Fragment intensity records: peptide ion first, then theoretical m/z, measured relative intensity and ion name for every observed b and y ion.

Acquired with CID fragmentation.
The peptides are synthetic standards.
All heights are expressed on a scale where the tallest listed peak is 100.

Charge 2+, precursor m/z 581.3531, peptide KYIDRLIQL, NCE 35
260.160	10	y2
292.166	5	b2
321.719	1	y5++
338.692	1	b5++
373.245	5	y3
379.232	2	y6++
395.235	4	b6++
405.250	4	b3
435.774	2	y7++
451.777	9	b7++
486.329	1	y4
515.806	100	b8++
517.306	4	y8++
520.277	17	b4
642.430	16	y5
676.378	5	b5
757.457	17	y6
789.462	10	b6
870.541	43	y7
902.546	52	b7
1030.604	2	b8
1033.604	56	y8

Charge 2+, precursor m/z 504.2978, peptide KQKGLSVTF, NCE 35
166.086	24	y1
257.161	8	b2
267.134	97	y2
278.184	1	b5++
366.202	5	y3
371.235	8	b7++
376.221	2	y7++
385.256	13	b3
421.758	58	b8++
440.250	6	y8++
442.277	3	b4
453.234	7	y4
555.361	34	b5
566.318	1	y5
623.340	5	y6
642.393	16	b6
741.462	100	b7
751.435	25	y7
842.509	21	b8
879.493	35	y8

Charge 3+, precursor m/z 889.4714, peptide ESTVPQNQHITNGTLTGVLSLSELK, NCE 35
260.197	3	y2
295.181	1	y5++
318.130	5	b3
338.697	1	y6++
389.239	18	y3
395.239	1	y7++
417.198	16	b4
444.774	1	y8++
473.284	1	y9++
476.271	21	y4
511.239	1	b9++
514.251	1	b5
523.808	1	y10++
567.781	2	b10++
580.350	4	y11++
589.356	24	y5
618.304	1	b11++
630.874	2	y12++
642.309	2	b6
659.385	6	y13++
675.326	6	b12++
676.388	77	y6
703.837	2	b13++
716.406	3	y14++
754.360	7	b14++
756.352	3	b7
789.472	81	y7
823.472	7	y16++
945.562	98	y9
956.031	3	y18++
1046.609	100	y10
1077.082	10	y20++
1134.554	6	b10
1159.693	29	y11
1175.142	12	y22++
1204.109	2	b23++
1235.601	3	b11
1260.741	24	y12
1317.762	8	y13
1349.644	2	b12
1406.666	1	b13
1431.805	6	y14
1507.714	1	b14
1532.853	4	y15
1620.798	1	b15
1645.937	1	y16
1721.845	1	b16
1991.019	1	b19

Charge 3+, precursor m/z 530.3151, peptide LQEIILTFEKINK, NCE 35
187.624	1	y3++
242.150	9	b2
251.671	1	y4++
261.156	1	y2
316.192	1	y5++
371.193	3	b3
374.240	1	y3
389.727	1	y6++
440.250	3	y7++
484.277	2	b4
496.792	2	y8++
502.335	4	y4
553.334	6	y9++
597.361	1	b5
608.353	1	b10++
609.876	8	y10++
631.377	1	y5
674.398	100	y11++
710.445	1	b6
721.916	1	b12++
738.427	15	y12++
778.446	2	y6
811.492	1	b7
879.493	2	y7
958.561	1	b8
992.578	1	y8
1087.603	1	b9
1105.662	1	y9
1215.698	1	b10
1218.746	1	y10
1328.782	1	b11
1347.788	1	y11

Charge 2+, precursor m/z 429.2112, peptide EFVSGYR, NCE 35
175.119	9	y1
241.622	1	y4++
277.118	5	b2
291.156	17	y5++
338.182	9	y2
364.690	1	y6++
376.187	3	b3
395.204	49	y3
463.219	1	b4
482.236	100	y4
520.240	1	b5
581.304	15	y5
683.304	1	b6
728.373	1	y6

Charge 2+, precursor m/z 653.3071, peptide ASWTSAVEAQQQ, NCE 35
275.135	6	y2
345.156	1	b3
403.194	10	y3
446.203	6	b4
474.231	29	y4
533.235	2	b5
603.273	100	y5
604.273	36	b6
702.342	20	y6
703.341	77	b7
773.379	6	y7
832.384	27	b8
860.411	12	y8
903.421	17	b9
961.458	5	y9
1031.479	10	b10
1147.538	1	y10
1159.538	7	b11
1234.570	1	y11

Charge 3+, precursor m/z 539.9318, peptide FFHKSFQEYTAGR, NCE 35
175.119	2	y1
202.616	1	y4++
232.140	2	y2
284.148	1	y5++
295.144	7	b2
303.178	7	y3
324.169	1	b5++
348.669	1	y6++
397.703	1	b6++
404.225	21	y4
412.698	1	y7++
432.203	6	b3
461.732	7	b7++
486.233	2	y8++
526.253	12	b8++
560.298	3	b4
567.289	17	y5
593.796	25	y10++
607.785	12	b9++
647.330	1	b5
658.309	4	b10++
662.326	100	y11++
693.828	2	b11++
696.331	13	y6
722.338	1	b12++
735.860	14	y12++
794.398	2	b6
824.390	1	y7
922.457	1	b7
971.458	1	y8
1051.500	1	b8
1058.490	4	y9
1186.585	1	y10
1214.563	1	b9

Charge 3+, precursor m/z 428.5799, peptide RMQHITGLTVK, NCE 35
147.113	7	y1
208.607	1	b3++
246.181	3	y2
259.171	1	y5++
277.137	42	b4++
288.149	2	b2
309.695	1	y6++
333.679	35	b5++
347.229	3	y3
366.237	8	y7++
384.203	14	b6++
412.713	11	b7++
416.207	23	b3
434.766	1	y8++
460.313	3	y4
469.255	11	b8++
517.334	21	y5
519.779	15	b9++
553.266	98	b4
564.316	1	y10++
569.313	9	b10++
618.382	100	y6
666.350	3	b5
731.466	14	y7
767.398	1	b6
824.420	1	b7
868.525	1	y8
937.504	1	b8
996.584	1	y9
1038.551	1	b9

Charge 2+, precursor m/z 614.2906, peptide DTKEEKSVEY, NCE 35
182.081	2	y1
217.082	2	b2
311.124	4	y2
313.163	1	y5++
345.177	3	b3
366.182	1	b6++
377.685	1	y6++
410.192	1	y3
442.206	1	y7++
459.232	1	b8++
474.219	8	b4
497.224	7	y4
506.253	30	y8++
523.754	23	b9++
556.777	100	y9++
603.262	8	b5
625.319	5	y5
731.357	8	b6
754.362	12	y6
818.389	2	b7
883.404	22	y7
917.457	17	b8
1011.499	3	y8
1046.500	6	b9

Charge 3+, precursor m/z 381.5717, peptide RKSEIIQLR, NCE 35
144.605	1	y2++
186.621	1	b3++
208.634	1	y3++
285.203	27	b2
307.685	1	b5++
372.235	2	b3
386.240	1	y6++
416.262	100	y3
428.256	4	b7++
429.756	2	y7++
484.798	3	b8++
493.803	1	y8++
501.278	18	b4
529.346	64	y4
614.362	23	b5
642.430	8	y5
727.446	2	b6
771.472	1	y6
855.505	1	b7
858.504	1	y7
968.589	1	b8
986.599	1	y8

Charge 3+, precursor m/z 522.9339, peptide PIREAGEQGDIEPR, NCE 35
175.119	3	y1
184.126	1	b3++
201.111	2	y3++
211.144	3	b2
248.648	1	b4++
257.653	5	y4++
272.172	72	y2
284.166	5	b5++
312.677	1	b6++
315.166	3	y5++
343.677	1	y6++
367.245	9	b3
377.198	30	b7++
401.214	32	y3
407.706	13	y7++
441.227	100	b8++
469.738	11	b9++
472.228	1	y8++
496.288	6	b4
500.738	1	y9++
514.298	41	y4
527.252	7	b10++
536.257	1	y10++
567.325	11	b5
583.794	12	b11++
600.778	1	y11++
624.346	10	b6
629.325	27	y5
648.315	58	b12++
678.829	28	y12++
686.347	91	y6
696.841	1	b13++
735.371	10	y13++
753.389	38	b7
814.405	9	y7
881.448	5	b8
938.469	2	b9
943.448	1	y8
1000.469	1	y9
1053.496	4	b10
1071.506	1	y10
1166.580	1	b11
1200.549	1	y11

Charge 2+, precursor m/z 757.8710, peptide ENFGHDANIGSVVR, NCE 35
244.093	2	b2
274.187	4	y2
373.256	8	y3
386.156	1	b7++
391.161	1	b3
408.240	1	y8++
443.178	1	b8++
448.183	1	b4
460.288	10	y4
499.720	3	b9++
517.309	70	y5
528.231	2	b10++
534.283	48	y10++
562.794	26	y11++
585.242	17	b5
621.281	1	b12++
630.393	26	y6
636.328	65	y12++
670.815	1	b13++
693.350	27	y13++
700.269	16	b6
744.436	14	y7
771.306	8	b7
815.473	65	y8
885.349	8	b8
930.500	100	y9
998.433	17	b9
1055.454	4	b10
1067.559	24	y10
1124.581	31	y11
1142.486	2	b11
1241.555	3	b12
1271.649	4	y12
1340.623	8	b13
1385.692	1	y13

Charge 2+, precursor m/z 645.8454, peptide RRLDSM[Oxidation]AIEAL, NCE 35
203.139	1	y2
313.210	9	b2
332.182	2	y3
388.198	4	b6++
423.716	9	b7++
426.294	3	b3
445.266	3	y4
480.258	14	b8++
516.303	3	y5
541.320	100	b4
544.779	88	b9++
567.795	1	y10++
580.298	37	b10++
628.353	12	b5
663.338	1	y6
750.370	21	y7
775.388	2	b6
865.397	1	y8
959.509	1	b8
978.481	1	y9
1088.552	1	b9
1134.582	1	y10
1159.589	1	b10